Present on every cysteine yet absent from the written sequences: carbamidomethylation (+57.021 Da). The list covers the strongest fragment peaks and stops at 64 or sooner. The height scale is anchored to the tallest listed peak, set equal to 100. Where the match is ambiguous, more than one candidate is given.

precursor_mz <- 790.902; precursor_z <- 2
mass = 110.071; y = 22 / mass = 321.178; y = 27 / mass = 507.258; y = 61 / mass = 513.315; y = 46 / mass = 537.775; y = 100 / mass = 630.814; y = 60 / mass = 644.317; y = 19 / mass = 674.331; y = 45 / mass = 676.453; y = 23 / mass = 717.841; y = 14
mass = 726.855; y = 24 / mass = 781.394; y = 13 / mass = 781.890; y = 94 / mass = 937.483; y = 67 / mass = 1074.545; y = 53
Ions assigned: {"321.178": "y3 +SSK", "507.258": "y4 +W", "644.317": "y5 +H", "781.394": "b8", "937.483": "b10 +GV", "1074.545": "b11 +H", "537.775": "b11 2+", "630.814": "b12 2+ +W", "674.331": "b13 2+ +S", "717.841": "b14 2+ +S", "781.890": "precursor-H2O 2+", "110.071": "Imm-H"}
ID: RAGQPAAEGVHWSSK (prob. 90%)
Explained intensity: 86% | Bond coverage: 6 of 14 | From protein: Chaperone protein HtpG (htpG, Q88FB9) | Location: 146-160 | Measured neutral mass: 1579.789 Da | Order not shown by the fragments: R1-E8, G9-V10

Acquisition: The sample material stems from Pseudomonas putida KT2440. Experimental condition: strain: PaW85 (KT2440 isogenic); material: whole cells; genotype: truA deletion; medium: M9 glucose + casamino acids; time: mid-log phase. The digest was prepared with trypsin. Instrument = LTQ Orbitrap XL.